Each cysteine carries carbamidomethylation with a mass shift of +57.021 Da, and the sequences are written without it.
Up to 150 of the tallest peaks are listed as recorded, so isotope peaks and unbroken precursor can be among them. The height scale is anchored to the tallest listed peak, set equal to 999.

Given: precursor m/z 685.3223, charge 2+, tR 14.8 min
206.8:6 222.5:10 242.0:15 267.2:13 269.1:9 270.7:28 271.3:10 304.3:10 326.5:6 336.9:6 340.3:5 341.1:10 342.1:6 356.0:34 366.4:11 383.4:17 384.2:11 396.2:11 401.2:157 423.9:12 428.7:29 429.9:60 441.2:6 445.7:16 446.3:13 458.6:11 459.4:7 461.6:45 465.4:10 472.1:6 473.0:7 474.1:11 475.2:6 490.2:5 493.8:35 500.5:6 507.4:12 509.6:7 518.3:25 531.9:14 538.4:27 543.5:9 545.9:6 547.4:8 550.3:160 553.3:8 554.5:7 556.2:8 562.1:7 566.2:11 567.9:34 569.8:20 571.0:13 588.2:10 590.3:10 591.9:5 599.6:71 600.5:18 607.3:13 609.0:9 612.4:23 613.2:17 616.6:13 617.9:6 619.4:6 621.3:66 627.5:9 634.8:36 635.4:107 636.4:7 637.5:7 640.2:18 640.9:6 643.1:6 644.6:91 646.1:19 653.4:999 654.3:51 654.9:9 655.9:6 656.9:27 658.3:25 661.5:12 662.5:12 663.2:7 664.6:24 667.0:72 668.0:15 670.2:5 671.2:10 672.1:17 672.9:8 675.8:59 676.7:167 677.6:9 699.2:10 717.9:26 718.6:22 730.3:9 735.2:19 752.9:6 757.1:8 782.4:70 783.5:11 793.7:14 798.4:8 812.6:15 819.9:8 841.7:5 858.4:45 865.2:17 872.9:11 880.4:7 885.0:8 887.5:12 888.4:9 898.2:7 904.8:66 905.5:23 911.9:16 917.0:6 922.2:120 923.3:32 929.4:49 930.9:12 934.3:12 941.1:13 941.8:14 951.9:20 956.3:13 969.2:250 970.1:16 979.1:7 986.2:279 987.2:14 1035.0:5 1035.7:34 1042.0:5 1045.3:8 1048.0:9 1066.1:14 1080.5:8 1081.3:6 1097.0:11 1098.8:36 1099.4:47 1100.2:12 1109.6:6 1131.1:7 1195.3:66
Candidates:
#1 GNVLGM[Oxidation]M[Oxidation]PHPER - very strong
PTMs: oxidation on M6 and oxidation on M7; Precursor mass error: +1.6 ppm; Organism: Trichococcus patagoniensis; Measured neutral mass: 1368.630 Da; Order taken from the database: N2-V3, P10-E11
Assignments:
m/z 356.0: a4
m/z 401.2: y3
m/z 493.8: y8++
m/z 538.4: y4
m/z 550.3: y9++
m/z 635.4: y5
m/z 636.4: y5 isotope
m/z 656.9: y11++
m/z 782.4: y6
m/z 783.5: y6 isotope
m/z 929.4: y7
m/z 969.2: b9
m/z 970.1: b9 isotope
m/z 986.2: y8
m/z 987.2: y8 isotope
m/z 1099.4: y9
m/z 1195.3: b11

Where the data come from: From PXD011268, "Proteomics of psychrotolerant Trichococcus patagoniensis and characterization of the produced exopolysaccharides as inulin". The sample originates from Trichococcus patagoniensis. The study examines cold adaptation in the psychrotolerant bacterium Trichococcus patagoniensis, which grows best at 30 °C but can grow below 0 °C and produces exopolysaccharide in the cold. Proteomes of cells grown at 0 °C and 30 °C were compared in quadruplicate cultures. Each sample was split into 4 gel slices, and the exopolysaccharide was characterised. Sample details: strain: DSM 18806T; material: cells; treatment: growth at 30 °C; extract: French press lysate, in-gel tryptic digest; fraction: gel slice d. The protein sample was treated with trypsin for digestion. Fragment spectra were generated by CID and measured on LTQ Orbitrap. Fragment tolerance: 0.5 m/z.